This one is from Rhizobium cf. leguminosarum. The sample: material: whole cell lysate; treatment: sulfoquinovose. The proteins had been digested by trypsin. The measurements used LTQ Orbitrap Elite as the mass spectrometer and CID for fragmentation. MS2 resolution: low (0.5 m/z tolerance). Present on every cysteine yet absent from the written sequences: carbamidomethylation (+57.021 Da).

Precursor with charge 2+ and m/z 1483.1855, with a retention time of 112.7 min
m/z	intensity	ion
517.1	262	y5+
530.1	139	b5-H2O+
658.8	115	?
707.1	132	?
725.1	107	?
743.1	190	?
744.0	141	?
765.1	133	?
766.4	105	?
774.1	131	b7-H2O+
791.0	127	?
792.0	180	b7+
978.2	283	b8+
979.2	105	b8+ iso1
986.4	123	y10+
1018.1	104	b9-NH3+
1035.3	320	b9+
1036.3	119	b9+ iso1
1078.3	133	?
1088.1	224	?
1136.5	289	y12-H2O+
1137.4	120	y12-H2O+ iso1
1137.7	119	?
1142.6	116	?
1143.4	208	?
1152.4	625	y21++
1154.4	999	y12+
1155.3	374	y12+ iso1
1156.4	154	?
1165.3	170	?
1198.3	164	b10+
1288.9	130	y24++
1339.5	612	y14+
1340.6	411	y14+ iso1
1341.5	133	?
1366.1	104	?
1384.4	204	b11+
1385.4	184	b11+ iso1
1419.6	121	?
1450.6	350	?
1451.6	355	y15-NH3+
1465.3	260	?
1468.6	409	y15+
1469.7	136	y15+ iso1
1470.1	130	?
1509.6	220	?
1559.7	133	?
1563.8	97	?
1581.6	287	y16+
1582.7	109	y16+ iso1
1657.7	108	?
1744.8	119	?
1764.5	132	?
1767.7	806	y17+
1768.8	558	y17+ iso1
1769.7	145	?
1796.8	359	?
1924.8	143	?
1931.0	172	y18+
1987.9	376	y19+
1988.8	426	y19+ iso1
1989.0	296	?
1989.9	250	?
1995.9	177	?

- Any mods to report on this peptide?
  Yes. What should be reported: cyclisation to pyroglutamate on the N-terminus.

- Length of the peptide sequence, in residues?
  The peptide has 27 residues.

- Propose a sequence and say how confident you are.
  - [Gln->pyro-Glu]-QFMSADEWGYWIEGKPAAGDILSPEGK | very strong

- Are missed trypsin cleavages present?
  Missed cleavages: none.

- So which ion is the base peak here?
  For m/z 1154.4, the assignment is y12+: the last 12 residues (PAAGDILSPEGK), charge 1+.

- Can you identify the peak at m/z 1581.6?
  For m/z 1581.6, the assignment is y16+: the last 16 residues (IEGKPAAGDILSPEGK), charge 1+.

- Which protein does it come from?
  ABC transporter substrate-binding protein (A4U53_28070, A0A179BIV3, Rhizobium leguminosarum), residues 362 to 388; number of other genes with the same peptide: 3.